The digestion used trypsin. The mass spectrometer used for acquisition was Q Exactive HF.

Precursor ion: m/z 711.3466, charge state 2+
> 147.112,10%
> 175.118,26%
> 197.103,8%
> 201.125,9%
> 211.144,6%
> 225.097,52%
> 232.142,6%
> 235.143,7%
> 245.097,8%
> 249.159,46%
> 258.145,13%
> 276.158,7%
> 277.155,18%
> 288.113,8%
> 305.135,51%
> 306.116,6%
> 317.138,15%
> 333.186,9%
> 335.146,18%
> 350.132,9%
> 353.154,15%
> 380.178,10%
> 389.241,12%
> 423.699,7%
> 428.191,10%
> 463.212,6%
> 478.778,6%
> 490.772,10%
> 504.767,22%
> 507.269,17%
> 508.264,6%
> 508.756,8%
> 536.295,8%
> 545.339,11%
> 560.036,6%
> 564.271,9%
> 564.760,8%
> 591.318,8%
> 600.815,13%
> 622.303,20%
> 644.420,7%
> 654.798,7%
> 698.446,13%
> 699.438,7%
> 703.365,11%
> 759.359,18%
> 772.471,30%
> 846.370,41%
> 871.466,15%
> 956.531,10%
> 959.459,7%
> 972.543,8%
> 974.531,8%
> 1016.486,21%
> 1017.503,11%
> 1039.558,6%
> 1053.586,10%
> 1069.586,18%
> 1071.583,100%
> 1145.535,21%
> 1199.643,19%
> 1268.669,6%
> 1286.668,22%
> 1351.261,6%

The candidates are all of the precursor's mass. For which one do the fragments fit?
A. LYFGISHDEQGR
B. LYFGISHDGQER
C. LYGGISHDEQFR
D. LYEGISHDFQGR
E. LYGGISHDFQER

D

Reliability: very high
Fragment assignments: y1 (175.118); y2 (232.142); a2 (249.159); internal GIS (258.145); b2 (277.155); internal YEG (350.132); y6^2 (380.178); y7^2 (423.699); b4 (463.212); y4 (507.269); y9^2 (508.756); y10-H2O^2 (564.271); y10-NH3^2 (564.760); y5 (622.303); y11^2 (654.798); y6 (759.359); y7 (846.370); y8 (959.459); y9 (1016.486); y10 (1145.535)